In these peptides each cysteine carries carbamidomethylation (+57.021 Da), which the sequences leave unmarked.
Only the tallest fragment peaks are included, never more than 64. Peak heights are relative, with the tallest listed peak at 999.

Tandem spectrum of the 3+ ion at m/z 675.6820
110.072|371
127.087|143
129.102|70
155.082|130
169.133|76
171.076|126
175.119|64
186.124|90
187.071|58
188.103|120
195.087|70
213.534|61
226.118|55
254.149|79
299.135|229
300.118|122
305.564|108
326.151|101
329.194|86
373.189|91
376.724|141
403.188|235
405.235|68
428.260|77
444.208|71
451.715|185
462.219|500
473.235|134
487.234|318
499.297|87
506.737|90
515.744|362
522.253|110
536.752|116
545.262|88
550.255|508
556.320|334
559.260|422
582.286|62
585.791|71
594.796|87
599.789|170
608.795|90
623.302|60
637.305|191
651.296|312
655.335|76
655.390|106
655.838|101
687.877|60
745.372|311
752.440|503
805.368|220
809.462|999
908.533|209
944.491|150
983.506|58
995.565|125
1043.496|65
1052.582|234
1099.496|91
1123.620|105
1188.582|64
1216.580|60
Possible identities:
1) HGNRGEPGPAGSVGPVGAVGPR (confident, 99%)
Modified residues: none
Calculated monoisotopic mass: 2024.0300 Da
Mass error: -2.9 ppm
Intensity explained: 73%
Bond coverage: 17 of 21
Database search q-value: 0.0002
Source protein: Collagen alpha-2(I) chain (Col1a2, Q01149)
Position in protein: 981-1002
Protein's organism: Mus musculus
Interpreted peaks: 110.07 = immonium H, 127.09 = internal-PG-CO, 155.08 = internal-PG, 175.12 = y1, 187.07 = internal-GE, 195.09 = b2, 226.12 = internal-GPA, 254.15 = internal-VGP, 326.15 = b6²⁺, 329.19 = y3, 376.72 = y8²⁺, 403.19 = b8²⁺, 405.24 = y9²⁺, 428.26 = y4, 451.72 = b9²⁺, 487.23 = b10²⁺, 499.30 = y5, 506.74 = b11-H2O²⁺, 515.74 = b11²⁺, 522.25 = b5, 550.26 = b12-H2O²⁺, 556.32 = y6, 559.26 = b12²⁺, 599.79 = b13-H2O²⁺, 608.80 = b13²⁺, 623.30 = a6, 637.31 = b14²⁺, 651.30 = b6, 655.39 = y7, 687.88 = y16²⁺, 752.44 = y8, 805.37 = b8, 809.46 = y9, 908.53 = y10, 944.49 = y21²⁺, 995.57 = y11, 1052.58 = y12, 1099.50 = b12-H2O, 1123.62 = y13, 1188.58 = a13, 1216.58 = b13

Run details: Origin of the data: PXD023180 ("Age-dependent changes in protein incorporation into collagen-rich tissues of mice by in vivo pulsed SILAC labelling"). Origin (species): Mus musculus. Recorded for this sample: treatment: pulsed SILAC heavy lysine diet. The proteins were cleaved with trypsin. Spectra were acquired by HCD fragmentation.